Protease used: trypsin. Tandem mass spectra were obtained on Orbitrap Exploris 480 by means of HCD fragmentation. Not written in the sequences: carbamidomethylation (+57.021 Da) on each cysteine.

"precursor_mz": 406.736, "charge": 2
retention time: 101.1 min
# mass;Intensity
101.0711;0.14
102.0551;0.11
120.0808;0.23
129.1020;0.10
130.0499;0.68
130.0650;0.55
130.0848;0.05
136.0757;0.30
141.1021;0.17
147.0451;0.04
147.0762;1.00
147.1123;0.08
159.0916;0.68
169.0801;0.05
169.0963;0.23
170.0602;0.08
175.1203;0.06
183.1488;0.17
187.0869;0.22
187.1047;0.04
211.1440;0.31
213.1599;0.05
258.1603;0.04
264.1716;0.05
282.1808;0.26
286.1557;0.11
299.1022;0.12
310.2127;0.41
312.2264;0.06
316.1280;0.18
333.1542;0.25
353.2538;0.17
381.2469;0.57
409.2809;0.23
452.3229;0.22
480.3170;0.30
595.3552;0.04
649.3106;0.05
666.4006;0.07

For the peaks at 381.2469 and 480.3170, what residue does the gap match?
Measured gap 99.0701 versus residue mass 99.0684: a match to valine (V).

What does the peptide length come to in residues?
Length: 7 residues.

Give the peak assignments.
147.08 -> y1, 333.15 -> y2, 169.10 -> b2, 282.18 -> b3, 381.25 -> b4, 480.32 -> b5, 666.40 -> b6, 130.05 -> y1-NH3, 316.13 -> y2-NH3, 264.17 -> b3-H2O, 141.10 -> a2, 353.25 -> a4, 452.32 -> a5, 183.15 -> PI-CO internal, 211.14 -> PI internal, 213.16 -> IV internal, 258.16 -> VW-CO internal, 286.16 -> VW internal, 310.21 -> PIV internal, 312.23 -> IVV internal, 409.28 -> PIVV internal, 595.36 -> PIVVW internal, 101.07 -> imm Q, 159.09 -> imm W

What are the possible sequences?
APIVVWQ
ID confidence: 98%